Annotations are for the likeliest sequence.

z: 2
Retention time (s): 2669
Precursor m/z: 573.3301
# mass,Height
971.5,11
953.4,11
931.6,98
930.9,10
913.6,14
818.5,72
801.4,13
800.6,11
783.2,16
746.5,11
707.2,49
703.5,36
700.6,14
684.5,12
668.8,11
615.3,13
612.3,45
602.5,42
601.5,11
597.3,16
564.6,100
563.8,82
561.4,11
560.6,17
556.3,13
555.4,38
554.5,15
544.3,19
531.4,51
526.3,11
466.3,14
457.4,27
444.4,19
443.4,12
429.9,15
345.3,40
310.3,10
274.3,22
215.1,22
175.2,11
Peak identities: {"y1 +R": 175.2, "y2 +V": 274.3, "y3 +A": 345.3, "y4 +V": 444.4, "y5 +S": 531.4, "y6 +A": 602.5, "y7 +T": 703.5, "y8 +D": 818.5, "y9 +I": 931.6, "y9^2+": 466.3, "b2 +IT": 215.1, "b4 +ID": 443.4, "b5 +T": 544.3, "b6 +A": 615.3, "b10": 971.5, "y9-H2O": 913.6, "b3-H2O": 310.3, "b5-H2O": 526.3, "b6-H2O": 597.3, "b7-H2O": 684.5, "parent-H2O^2+": 564.6}
Sequence: ITIDTASVAVR - 0.99
Modifications: none; Molecular formula: C49H88N14O17; Monoisotopic mass: 1144.6452 Da; Mass error: +0.4 ppm; Matched intensity: 61%; Cleavages seen: 9 of 10; Protein's organism: Magallana gigas; Measured neutral mass: 1144.646 Da

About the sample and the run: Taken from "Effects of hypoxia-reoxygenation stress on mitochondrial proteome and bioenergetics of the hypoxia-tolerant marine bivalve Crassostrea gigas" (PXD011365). Organism: Magallana gigas. Conditions of this sample: material: gill mitochondria. The protein sample was treated with trypsin for digestion. Fragmented by CID. Low-resolution MS/MS; allow 0.5 m/z on fragment masses.